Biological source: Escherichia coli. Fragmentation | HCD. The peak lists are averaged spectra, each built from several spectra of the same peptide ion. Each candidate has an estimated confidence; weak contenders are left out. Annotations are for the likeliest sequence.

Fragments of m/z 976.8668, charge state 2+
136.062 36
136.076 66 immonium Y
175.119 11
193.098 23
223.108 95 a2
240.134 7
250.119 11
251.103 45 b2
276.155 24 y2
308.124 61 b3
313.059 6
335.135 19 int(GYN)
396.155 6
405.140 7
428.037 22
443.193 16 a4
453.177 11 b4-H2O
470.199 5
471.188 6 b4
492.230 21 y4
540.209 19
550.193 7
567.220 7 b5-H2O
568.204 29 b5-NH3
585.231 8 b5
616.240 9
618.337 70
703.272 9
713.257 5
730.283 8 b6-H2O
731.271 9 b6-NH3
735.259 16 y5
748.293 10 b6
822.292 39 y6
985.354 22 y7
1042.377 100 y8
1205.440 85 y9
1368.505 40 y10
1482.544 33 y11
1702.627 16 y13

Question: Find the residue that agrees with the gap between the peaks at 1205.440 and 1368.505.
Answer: It works out to 163.065, which fits tyrosine (Y) (residue mass 163.063).

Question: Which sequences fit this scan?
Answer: SYGYNYYGYSY(+79.97)SEKE
Match probability: 0.99
Alternatives: -